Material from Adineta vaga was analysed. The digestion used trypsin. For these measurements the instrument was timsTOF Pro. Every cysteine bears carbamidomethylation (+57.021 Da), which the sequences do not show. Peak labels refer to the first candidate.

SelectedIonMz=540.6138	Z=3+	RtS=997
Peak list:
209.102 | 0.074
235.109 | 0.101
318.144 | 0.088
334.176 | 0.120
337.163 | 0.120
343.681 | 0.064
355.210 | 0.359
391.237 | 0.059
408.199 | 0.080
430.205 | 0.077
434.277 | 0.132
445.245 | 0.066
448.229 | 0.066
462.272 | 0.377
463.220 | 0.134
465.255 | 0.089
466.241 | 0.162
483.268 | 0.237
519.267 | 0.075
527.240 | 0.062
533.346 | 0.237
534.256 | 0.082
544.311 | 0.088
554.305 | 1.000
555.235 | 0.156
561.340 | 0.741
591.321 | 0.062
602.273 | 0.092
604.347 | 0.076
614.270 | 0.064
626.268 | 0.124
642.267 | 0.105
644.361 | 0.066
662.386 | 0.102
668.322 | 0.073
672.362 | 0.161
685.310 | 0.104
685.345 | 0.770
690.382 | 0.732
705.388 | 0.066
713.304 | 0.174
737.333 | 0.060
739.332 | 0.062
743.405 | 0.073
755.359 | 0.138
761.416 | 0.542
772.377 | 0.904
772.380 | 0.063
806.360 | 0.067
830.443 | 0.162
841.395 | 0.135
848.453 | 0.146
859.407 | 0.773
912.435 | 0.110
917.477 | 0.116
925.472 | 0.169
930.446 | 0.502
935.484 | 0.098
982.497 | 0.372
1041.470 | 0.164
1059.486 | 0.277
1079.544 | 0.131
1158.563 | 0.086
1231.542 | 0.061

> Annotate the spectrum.
y3 355.210; y4 483.268; y5 554.305; y6 685.345; y7 772.377; y8 859.407; y8²⁺ 430.205; y9 930.446; y10 1059.486; y11 1158.563; b3 391.237; b4 462.272; b5 561.340; b6 690.382; b7 761.416; b8 848.453; b9 935.484; y4-H2O 465.255; y4-NH3 466.241; y6-NH3 668.322; y8-H2O 841.395; y9-H2O 912.435; y10-H2O 1041.470; b4-NH3 445.245; b5-NH3 544.311; b7-H2O 743.405; b8-H2O 830.443; b9-H2O 917.477; a4 434.277; a5 533.346; a6 662.386; internal HA 209.102; internal YA 235.109; internal VYA 334.176; internal AQH 337.163; internal AQHA 408.199; internal YAVE 463.220

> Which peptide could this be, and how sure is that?
- KVYAVEASSMAQHAK, probability 0.99

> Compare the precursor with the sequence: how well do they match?
Theory gives m/z 540.6119; the error is then +3.6 ppm.

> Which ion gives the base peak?
At m/z 554.305: y5, corresponding to the last 5 residues (AQHAK), charge 1+.

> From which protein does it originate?
type I protein arginine methyltransferase (EDS130_LOCUS16508, A0A814IGV1, Adineta ricciae), residues 186 to 200 (shared; other genes: 4).

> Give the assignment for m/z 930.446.
m/z 930.446 is labelled y9, which refers to the last 9 residues (ASSMAQHAK), charge 1+.